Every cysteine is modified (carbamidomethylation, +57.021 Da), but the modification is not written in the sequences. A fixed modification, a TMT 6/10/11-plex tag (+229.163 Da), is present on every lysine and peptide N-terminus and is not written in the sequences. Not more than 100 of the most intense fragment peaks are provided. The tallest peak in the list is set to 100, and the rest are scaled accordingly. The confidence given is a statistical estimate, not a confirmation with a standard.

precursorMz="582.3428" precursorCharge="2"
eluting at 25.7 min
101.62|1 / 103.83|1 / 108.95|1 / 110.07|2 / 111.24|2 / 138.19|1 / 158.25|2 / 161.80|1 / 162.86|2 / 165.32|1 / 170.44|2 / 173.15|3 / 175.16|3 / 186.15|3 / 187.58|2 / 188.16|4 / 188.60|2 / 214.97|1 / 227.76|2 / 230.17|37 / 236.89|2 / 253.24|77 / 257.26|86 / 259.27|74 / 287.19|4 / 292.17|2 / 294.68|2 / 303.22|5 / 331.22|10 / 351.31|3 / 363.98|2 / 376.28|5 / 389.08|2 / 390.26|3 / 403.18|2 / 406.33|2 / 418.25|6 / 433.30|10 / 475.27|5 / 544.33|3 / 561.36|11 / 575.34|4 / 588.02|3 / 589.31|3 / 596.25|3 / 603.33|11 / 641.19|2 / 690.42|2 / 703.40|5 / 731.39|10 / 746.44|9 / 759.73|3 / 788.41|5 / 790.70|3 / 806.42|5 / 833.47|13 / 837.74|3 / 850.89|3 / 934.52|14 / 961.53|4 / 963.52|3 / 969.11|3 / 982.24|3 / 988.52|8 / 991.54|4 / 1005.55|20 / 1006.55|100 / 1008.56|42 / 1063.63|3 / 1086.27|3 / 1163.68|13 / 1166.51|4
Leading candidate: TSGQQGK [0.99]
Modifications: only the fixed ones
Molecular formula: C43[13C]8H88N12[15N]2O16
Error: -0.1 ppm
Matched intensity: 24%
Bond coverage: 6 of 6
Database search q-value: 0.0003
Species: Mytilus galloprovincialis
Precursor neutral mass: 1162.671 Da
Annotation: 230.17: cleaved tag, 303.22: a1, 331.22: b1, 376.28: y1, 390.26: a2, 418.25: b2, 433.30: y2, 475.27: b3, 544.33: y3-NH3, 561.36: y3, 575.34: a4, 603.33: b4, 703.40: a5, 731.39: b5, 746.44: y5, 788.41: b6, 833.47: y6, 1163.68: prec

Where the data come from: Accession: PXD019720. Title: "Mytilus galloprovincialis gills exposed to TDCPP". The analysed material came from Mytilus galloprovincialis. Recorded for this sample: run type: fraction series; material: gills; mixed conditions: control, solvent control (acetone) and TDCPP 10 µg/L at 7 and 28 days; extract: high pH reversed-phase peptide fraction; fraction: fraction 4. The digest was prepared with trypsin. These spectra were measured on LTQ Orbitrap Elite.